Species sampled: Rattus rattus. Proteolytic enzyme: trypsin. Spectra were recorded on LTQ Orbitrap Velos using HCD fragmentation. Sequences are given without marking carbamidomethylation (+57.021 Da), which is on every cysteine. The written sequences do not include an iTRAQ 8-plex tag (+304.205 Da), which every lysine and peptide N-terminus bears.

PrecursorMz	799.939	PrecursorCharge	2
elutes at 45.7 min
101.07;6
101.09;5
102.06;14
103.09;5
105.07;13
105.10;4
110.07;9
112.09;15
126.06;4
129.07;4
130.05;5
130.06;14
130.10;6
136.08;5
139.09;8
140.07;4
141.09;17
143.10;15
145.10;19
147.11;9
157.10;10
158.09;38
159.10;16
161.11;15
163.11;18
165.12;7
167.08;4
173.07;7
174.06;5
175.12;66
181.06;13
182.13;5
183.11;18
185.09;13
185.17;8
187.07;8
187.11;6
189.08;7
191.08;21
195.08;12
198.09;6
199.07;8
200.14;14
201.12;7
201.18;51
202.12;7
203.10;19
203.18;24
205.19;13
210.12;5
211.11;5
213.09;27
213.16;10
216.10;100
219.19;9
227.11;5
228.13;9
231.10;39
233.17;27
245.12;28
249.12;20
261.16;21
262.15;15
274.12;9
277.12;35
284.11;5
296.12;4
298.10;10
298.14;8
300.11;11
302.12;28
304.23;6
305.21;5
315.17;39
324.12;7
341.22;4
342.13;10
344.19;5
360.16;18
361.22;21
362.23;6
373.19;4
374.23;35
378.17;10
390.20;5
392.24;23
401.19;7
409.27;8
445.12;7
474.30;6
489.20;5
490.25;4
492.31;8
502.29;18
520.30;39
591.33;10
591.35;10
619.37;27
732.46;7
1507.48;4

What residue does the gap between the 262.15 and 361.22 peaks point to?
Delta = 99.07; match: valine (V) (residue mass 99.07).

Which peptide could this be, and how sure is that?
SQVLFETEVSR
Conf.: firm
Not ruled out: none found

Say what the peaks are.
101.07: imm Q | 102.06: imm E | 112.09: imm R-NH3 | 158.09: y1-NH3 | 175.12: y1 | 245.12: y2-NH3 | 262.15: y2 | 305.21: cleaved tag | 341.22: internal QVL | 344.19: y3-NH3 | 360.16: internal FET-H2O | 361.22: y3 | 378.17: internal FET | 390.20: internal LFE | 392.24: b1 | 490.25: y4 | 492.31: a2 | 502.29: b2-H2O | 520.30: b2 | 619.37: b3 | 732.46: b4

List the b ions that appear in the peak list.
b1, b2, b3 and b4.

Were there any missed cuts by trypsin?
None present.

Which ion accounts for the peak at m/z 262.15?
At m/z 262.15 the ion is y2, which denotes the last 2 residues (SR), charge 1+.